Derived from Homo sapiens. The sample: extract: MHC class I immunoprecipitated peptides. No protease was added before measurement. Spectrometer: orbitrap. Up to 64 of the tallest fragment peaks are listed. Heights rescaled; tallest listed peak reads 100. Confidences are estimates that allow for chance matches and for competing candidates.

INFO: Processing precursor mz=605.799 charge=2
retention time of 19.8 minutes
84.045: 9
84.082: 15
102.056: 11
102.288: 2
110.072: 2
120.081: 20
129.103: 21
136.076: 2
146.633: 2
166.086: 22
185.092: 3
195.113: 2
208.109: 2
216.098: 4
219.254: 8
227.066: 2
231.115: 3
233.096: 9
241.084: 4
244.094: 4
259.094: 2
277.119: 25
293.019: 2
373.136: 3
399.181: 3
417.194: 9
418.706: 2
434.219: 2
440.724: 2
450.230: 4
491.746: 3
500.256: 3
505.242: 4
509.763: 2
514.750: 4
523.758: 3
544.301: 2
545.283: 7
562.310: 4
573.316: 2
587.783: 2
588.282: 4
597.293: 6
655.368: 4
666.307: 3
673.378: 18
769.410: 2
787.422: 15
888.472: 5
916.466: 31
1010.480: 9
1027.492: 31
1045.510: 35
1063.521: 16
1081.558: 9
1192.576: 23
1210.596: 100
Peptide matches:
* EMRKKNEEF [high, 99%]
Intensity explained: 78%
Backbone bonds with an ion: 7 of 8
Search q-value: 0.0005
Species: Homo sapiens
Residues the ladder does not order: M2-R3
Matched peaks:
ion	m/z
immonium E-H2O	84.045
immonium K-NH3	84.082
a1	102.056
immonium F	120.081
y1	166.086
NE-CO internal	216.098
a2	233.096
EE-H2O internal	241.084
NE internal	244.094
EE internal	259.094
y2-H2O	277.119
NEE internal	373.136
b3-H2O	399.181
b3	417.194
b7-NH3++	450.230
b8-NH3++	514.750
b4	545.283
parent-NH3++	597.293
b5-H2O	655.368
y5	666.307
b5	673.378
b6-H2O	769.410
b6	787.422
a7	888.472
b7	916.466
b8-H2O	1027.492
b8	1045.510
y8-H2O	1063.521
y8	1081.558
parent	1210.596